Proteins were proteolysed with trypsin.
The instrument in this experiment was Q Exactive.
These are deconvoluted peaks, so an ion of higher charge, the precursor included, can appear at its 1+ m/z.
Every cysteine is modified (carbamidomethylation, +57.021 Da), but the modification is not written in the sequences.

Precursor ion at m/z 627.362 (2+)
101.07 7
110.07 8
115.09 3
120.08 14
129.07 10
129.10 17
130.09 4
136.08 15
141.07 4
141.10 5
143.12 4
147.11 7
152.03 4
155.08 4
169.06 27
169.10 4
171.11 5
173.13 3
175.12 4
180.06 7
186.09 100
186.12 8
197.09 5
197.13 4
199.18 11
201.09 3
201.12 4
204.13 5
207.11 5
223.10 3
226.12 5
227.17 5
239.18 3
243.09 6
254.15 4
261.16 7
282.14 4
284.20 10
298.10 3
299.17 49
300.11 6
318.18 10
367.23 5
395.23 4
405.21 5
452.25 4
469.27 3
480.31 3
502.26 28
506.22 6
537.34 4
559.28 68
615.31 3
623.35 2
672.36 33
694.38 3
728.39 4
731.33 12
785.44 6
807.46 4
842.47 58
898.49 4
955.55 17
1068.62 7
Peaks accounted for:
y(1) +K 147.11
y(2) +G 204.13
y(3) +G 261.16
y(4) +G 318.18
y(5) +S 405.21
y(6) +P 502.26
y(7) +G 559.28
y(8) +L 672.36
y(9) +L 785.44
y(10) +G 842.47
y(11) +I 955.55
b(2) +GQ 186.09
b(3) +L 299.17
b(5) +IG 469.27
y(1)-H2O 129.10
y(1)-NH3 130.09
y(2)-H2O 186.12
b(2)-NH3 169.06
b(3)-NH3 282.14
b(4)-NH3 395.23
b(5)-NH3 452.25
internal-IG-CO 143.12
internal-GP 155.08
internal-IG 171.11
internal-LI-CO 199.18
internal-LI 227.17
internal-LIG 284.20
imm. Q 101.07
Best candidate: GQLIGLLGPSGGGK
Certainty: 0.99
Lower-ranked matches: none
Modified residues: none | Elemental formula: C55H96N16O17 | Intensity explained: 73% | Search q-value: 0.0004 | Measured neutral mass: 1252.709 Da | Order not fixed by the main ion series: G1-Q2